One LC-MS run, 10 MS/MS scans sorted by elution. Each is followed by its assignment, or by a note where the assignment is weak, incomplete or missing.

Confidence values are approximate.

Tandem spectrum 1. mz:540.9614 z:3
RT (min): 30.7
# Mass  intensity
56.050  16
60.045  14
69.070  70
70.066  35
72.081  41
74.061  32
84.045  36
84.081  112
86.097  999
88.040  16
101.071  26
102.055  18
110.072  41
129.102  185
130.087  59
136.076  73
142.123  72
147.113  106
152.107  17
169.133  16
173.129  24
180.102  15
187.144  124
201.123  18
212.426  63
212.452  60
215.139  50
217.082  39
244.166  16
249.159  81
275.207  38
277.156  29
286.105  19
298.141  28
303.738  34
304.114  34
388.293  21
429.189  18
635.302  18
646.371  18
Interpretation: ITDSLESTKEEIKK (good, 90%)
Chemical formula: C69H121N17O27
Calculated mass: 1619.8618 Da
Observed mass: 1619.862 Da
Fragment ions: 86.097 = imm L/I; 129.102 = y1-H2O; 187.144 = a2; 84.081 = imm K-NH3; 147.113 = y1; 130.087 = y1-NH3; 215.139 = b2; 217.082 = int TD; 275.207 = y2; 84.045 = imm E-H2O; 304.114 = int TDS; 74.061 = y1++; 173.129 = int SL-CO; 388.293 = y3; 286.105 = int TDS-H2O; 102.055 = imm E; 201.123 = int SL; 646.371 = y5; 88.040 = imm D; 60.045 = imm S

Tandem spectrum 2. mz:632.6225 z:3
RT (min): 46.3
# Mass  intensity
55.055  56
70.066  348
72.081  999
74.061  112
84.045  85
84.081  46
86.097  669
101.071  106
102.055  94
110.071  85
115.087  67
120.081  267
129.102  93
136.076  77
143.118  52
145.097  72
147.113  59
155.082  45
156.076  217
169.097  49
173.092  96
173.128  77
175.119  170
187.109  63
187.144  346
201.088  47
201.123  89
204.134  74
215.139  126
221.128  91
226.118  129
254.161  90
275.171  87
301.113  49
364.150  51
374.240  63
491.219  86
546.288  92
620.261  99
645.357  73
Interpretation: TLEDGQAVTFDVENSDR (good, 90%)
Chemical formula: C78H122N22O33
Calculated mass: 1894.8545 Da
Observed mass: 1894.846 Da
Fragment ions: 72.081 = imm V; 86.097 = imm L/I; 187.144 = a2; 120.081 = imm F; 175.119 = y1; 215.139 = b2; 74.061 = a1; 101.071 = imm Q; 620.261 = y5; 102.055 = imm E; 201.123 = int VT; 491.219 = y4; 84.045 = imm E-H2O; 173.128 = int VT-CO; 364.150 = int TFD; 301.113 = int DGQ
Looks chimeric with: RPKPNVAEVGSIVGDVAGK, 3+, precursor 631.69. Ions: 147.113 = y1; 204.134 = y2; 254.161 = b2; 275.171 = y3; 374.240 = y4; 546.288 = y6; 645.357 = y7

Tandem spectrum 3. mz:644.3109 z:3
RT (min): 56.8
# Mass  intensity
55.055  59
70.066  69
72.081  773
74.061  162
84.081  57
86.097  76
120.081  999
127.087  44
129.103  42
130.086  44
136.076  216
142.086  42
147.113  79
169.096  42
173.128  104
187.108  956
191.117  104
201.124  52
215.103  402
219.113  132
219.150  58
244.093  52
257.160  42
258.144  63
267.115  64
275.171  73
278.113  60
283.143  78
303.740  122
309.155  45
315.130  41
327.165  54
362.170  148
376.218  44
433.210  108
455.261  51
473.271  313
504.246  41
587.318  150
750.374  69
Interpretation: DVFAAGDSATVFYNPTQK (firm, 99%)
Chemical formula: C87H127N21O29
Calculated mass: 1929.9109 Da
Observed mass: 1929.911 Da
Fragment ions: 120.081 = imm F; 187.108 = a2; 72.081 = imm V; 215.103 = b2; 473.271 = y4; 136.076 = imm Y; 74.061 = y1++; 587.318 = y5; 362.170 = b3; 219.113 = int FA; 433.210 = b4; 191.117 = int FA-CO; 173.128 = int TV-CO; 147.113 = y1; 275.171 = y2; 750.374 = y6; 70.066 = imm P; 258.144 = y2-NH3; 278.113 = int YN; 84.081 = imm K-NH3; 327.165 = int PTQ; 244.093 = int AGD; 201.124 = int TV; 455.261 = y4-H2O; 309.155 = int PTQ-H2O; 376.218 = y3; 130.086 = y1-NH3; 129.103 = y1-H2O; 257.160 = y2-H2O; 504.246 = b5; 315.130 = int AAGD

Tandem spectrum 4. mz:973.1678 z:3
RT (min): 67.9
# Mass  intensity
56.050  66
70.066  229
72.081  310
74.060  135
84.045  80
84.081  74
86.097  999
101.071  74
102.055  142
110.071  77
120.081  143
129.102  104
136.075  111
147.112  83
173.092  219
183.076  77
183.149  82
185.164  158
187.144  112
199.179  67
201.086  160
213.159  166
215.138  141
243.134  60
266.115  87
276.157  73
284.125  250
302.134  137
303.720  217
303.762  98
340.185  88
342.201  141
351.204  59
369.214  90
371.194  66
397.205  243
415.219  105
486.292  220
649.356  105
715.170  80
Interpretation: EATLLDLAALHTLNTNELGYDYPIEK (good, 90%)
Chemical formula: C131H205N31O44
Calculated mass: 2916.4757 Da
Observed mass: 2916.482 Da
Fragment ions: 86.097 = imm L/I; 284.125 = b3-H2O; 397.205 = b4-H2O; 70.066 = imm P; 486.292 = y4; 173.092 = a2; 201.086 = b2; 102.055 = a1; 215.138 = int TL; 342.201 = int LLD; 302.134 = b3; 74.060 = y1++; 187.144 = int TL-CO; 136.075 = imm Y; 649.356 = y5; 415.219 = b4; 129.102 = y1-H2O; 340.185 = int PIE; 147.112 = y1; 84.045 = imm E-H2O; 110.071 = imm H; 183.076 = b2-H2O; 84.081 = imm K-NH3; 276.157 = y2; 371.194 = int DLAA; 243.134 = int EL

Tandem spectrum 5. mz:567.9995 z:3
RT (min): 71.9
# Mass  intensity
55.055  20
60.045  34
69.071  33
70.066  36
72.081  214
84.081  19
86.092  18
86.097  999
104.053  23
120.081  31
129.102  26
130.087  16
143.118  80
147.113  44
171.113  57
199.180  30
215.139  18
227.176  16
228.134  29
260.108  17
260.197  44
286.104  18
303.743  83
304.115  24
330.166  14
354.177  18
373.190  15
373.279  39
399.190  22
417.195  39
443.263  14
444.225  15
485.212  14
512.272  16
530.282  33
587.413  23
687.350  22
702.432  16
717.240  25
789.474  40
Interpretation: VAGMLASGLISDTLLLK (firm, 99%)
Chemical formula: C76H136N18O23S
Calculated mass: 1700.9746 Da
Observed mass: 1700.977 Da
Fragment ions: 86.097 = imm L/I; 72.081 = imm V; 143.118 = a2; 171.113 = b2; 147.113 = y1; 260.197 = y2; 789.474 = y7; 417.195 = int ISDT; 373.279 = y3; 60.045 = imm S; 199.180 = int LI-CO; 228.134 = b3; 129.102 = y1-H2O; 304.115 = int SDT; 104.053 = imm M; 587.413 = y5; 687.350 = b8; 84.081 = imm K-NH3; 286.104 = int SDT-H2O; 215.139 = int TL; 260.108 = int AGM; 130.087 = y1-NH3; 227.176 = int LI; 373.190 = int AGML; 330.166 = int DTL

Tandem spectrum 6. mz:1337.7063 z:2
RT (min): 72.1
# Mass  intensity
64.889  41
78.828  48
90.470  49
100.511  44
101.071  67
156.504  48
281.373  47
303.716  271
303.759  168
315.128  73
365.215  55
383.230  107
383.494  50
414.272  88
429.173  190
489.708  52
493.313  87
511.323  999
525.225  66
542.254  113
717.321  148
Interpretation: DAQNIADDLGQDLVLVQANAVPPVAK (tentative, 60%); alternatively another sequence or form (tentative, 40%)
Observed mass: 2673.398 Da
Fragment ions: 511.323 = y5; 429.173 = b4; 542.254 = b5; 414.272 = y4; 315.128 = b3; 101.071 = imm Q; 525.225 = b5-NH3; 365.215 = int AVPP

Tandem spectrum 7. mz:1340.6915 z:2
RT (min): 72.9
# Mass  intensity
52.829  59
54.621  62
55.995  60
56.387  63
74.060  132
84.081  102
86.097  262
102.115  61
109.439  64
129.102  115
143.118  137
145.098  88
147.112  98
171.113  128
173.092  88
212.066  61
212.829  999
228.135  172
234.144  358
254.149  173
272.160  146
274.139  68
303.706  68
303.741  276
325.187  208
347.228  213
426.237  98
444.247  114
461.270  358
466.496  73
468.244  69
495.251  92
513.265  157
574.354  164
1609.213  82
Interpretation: GITATSLNNSLDVQDFETSLLNLSK (good, 90%)
Chemical formula: C115H190N30O43
Calculated mass: 2679.3603 Da
Observed mass: 2679.368 Da
Fragment ions: 461.270 = y4; 234.144 = y2; 86.097 = imm L/I; 347.228 = y3; 325.187 = b4-H2O; 254.149 = b3-H2O; 228.135 = int LN; 574.354 = y5; 513.265 = b6-H2O; 272.160 = b3; 143.118 = a2; 74.060 = imm T; 171.113 = b2; 129.102 = y1-H2O; 444.247 = b5; 84.081 = imm K-NH3; 426.237 = b5-H2O; 147.112 = y1; 173.092 = int TA; 145.098 = int TA-CO; 274.139 = int TAT

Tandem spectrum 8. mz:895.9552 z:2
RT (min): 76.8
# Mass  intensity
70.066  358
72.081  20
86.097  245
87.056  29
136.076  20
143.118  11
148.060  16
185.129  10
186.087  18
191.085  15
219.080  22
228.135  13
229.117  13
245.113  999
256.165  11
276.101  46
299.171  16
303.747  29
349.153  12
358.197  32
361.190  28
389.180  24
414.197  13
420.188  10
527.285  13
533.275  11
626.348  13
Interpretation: SMGIYGQAIVDLANLPE (good, 90%)
Chemical formula: C79H127N19O26S
Calculated mass: 1789.8920 Da
Observed mass: 1789.896 Da
Fragment ions: 245.113 = y2; 70.066 = imm P; 86.097 = imm L/I; 276.101 = b3; 358.197 = y3; 87.056 = imm N; 219.080 = b2; 136.076 = imm Y; 72.081 = imm V; 186.087 = int GQ; 148.060 = y1; 299.171 = int LAN; 191.085 = a2; 228.135 = int NL; 229.117 = int DL; 414.197 = int DLAN; 349.153 = int YGQ; 420.188 = int YGQA; 185.129 = int AI

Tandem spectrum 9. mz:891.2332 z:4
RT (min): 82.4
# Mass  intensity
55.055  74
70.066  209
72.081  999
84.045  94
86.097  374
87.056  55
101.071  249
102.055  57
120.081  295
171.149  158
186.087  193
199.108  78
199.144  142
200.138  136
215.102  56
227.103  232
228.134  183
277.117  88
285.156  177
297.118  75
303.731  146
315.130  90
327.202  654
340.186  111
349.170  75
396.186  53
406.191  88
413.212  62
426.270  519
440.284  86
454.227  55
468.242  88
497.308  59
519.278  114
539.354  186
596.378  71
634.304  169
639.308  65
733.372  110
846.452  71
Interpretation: VVQVIGPVVDVAFEEGQVVPEINNALLVDLGSDK (good, 90%)
Chemical formula: C160H261N39O52
Calculated mass: 3560.8978 Da
Observed mass: 3560.904 Da
Fragment ions: 72.081 = imm V; 327.202 = b3; 426.270 = b4; 86.097 = imm L/I; 120.081 = imm F; 101.071 = imm Q; 227.103 = int PE; 70.066 = imm P; 186.087 = int GQ; 539.354 = b5; 228.134 = int VQ; 285.156 = int GQV; 634.304 = y6; 171.149 = a2; 199.144 = b2; 200.138 = int VQ-CO; 519.278 = y5; 340.186 = int PEI; 733.372 = y7; 84.045 = imm E-H2O; 315.130 = int EGQ; 406.191 = y4; 277.117 = int FE; 440.284 = int VQVI; 199.108 = int PE-CO; 297.118 = int EGQ-H2O; 349.170 = y3; 596.378 = b6; 846.452 = y8; 639.308 = int PEINNA; 413.212 = int INNA; 102.055 = imm E; 215.102 = int VD; 87.056 = imm N; 454.227 = int PEIN

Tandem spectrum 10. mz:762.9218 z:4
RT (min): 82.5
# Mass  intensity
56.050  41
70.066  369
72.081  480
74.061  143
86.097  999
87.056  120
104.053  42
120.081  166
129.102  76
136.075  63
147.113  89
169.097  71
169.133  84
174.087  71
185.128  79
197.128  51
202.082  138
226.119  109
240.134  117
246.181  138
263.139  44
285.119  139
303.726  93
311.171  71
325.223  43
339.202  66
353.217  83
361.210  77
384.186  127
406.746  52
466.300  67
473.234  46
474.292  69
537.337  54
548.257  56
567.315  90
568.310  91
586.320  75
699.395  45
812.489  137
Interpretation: NSTVALIPAAILADTPVNFDNVPQILDVK (good, 90%)
Chemical formula: C138H226N34O43
Calculated mass: 3047.6543 Da
Observed mass: 3047.658 Da
Fragment ions: 86.097 = imm L/I; 72.081 = imm V; 70.066 = imm P; 120.081 = imm F; 74.061 = y1++; 285.119 = b3-H2O; 202.082 = b2; 246.181 = y2; 812.489 = y7; 384.186 = b4-H2O; 87.056 = a1; 240.134 = int PAA; 226.119 = int PQ; 568.310 = b6-H2O; 567.315 = int PQILD; 147.113 = y1; 169.133 = int PV-CO; 353.217 = int IPAA; 185.128 = int AL; 361.210 = y3; 129.102 = y1-H2O; 586.320 = b6; 169.097 = int PA; 174.087 = a2; 311.171 = int PVN; 474.292 = y4; 466.300 = int PAAIL; 339.202 = int PQI; 537.337 = int PAAILA; 406.746 = y7++; 197.128 = int PV; 473.234 = b5; 699.395 = b7

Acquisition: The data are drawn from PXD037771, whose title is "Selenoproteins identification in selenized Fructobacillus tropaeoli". Sample origin: Fructobacillus tropaeoli. The study examines how the lactic acid bacterium Fructobacillus tropaeoli CRL 2034 makes selenoproteins. Cells were grown with 0 or 5 ppm selenium, and their cell-free extracts were separated by size-exclusion chromatography with selenium detection by ICP-MS. The main selenium peak was then digested and analysed by shotgun proteomics. Recorded for this sample: strain: CRL 2034; material: cell-free extract; medium: MRSf; time: 24 h growth; extract: size-exclusion chromatography selenium peak fraction, trypsin digest. Digestion of the proteins employed trypsin. Mass spectrometer Q Exactive HF, fragmentation HCD.